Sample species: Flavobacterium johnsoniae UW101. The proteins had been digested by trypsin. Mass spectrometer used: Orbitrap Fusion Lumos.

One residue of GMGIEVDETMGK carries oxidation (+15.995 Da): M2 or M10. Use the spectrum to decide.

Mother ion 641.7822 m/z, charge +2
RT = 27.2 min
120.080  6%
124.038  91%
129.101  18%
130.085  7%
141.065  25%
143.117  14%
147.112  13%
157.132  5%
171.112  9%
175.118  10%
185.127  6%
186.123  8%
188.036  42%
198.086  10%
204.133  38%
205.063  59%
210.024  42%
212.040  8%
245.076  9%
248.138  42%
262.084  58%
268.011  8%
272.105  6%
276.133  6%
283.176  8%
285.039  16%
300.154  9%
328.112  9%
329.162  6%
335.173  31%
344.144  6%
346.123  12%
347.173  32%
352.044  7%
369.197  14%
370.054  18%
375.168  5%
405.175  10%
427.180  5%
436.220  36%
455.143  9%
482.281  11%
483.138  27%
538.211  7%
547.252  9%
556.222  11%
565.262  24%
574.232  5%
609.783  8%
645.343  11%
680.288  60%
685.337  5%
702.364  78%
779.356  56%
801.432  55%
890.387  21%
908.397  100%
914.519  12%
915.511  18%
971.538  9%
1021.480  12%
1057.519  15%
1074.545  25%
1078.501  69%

ion(s): y_6 at 680.288, y_8 at 908.397 and y_10 at 1078.501 | fits: M2 | does not fit: M10. Localized to M2: GM(+15.99)GIEVDETMGK.

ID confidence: 99%
Marked peaks: 147.112 y_1, 204.133 y_2, 335.173 y_3, 436.220 y_4, 565.262 y_5, 680.288 y_6, 779.356 y_7, 908.397 y_8, 1021.480 y_9, 1078.501 y_10, 205.063 b_2, 262.084 b_3, 375.168 b_4, 129.101 y_1-H2O, 130.085 y_1-NH3, 186.123 y_2-H2O, 547.252 y_5-H2O, 890.387 y_8-H2O, 141.065 b_2-CH4SO, 198.086 b_3-CH4SO, 347.173 a_4, 609.783 precursor-CH4SO++, 143.117 GI-CO internal, 171.112 GI internal, 245.076 DE internal, 300.154 GIE internal, 328.112 DET-H2O internal, 344.144 EVD internal, 346.123 DET internal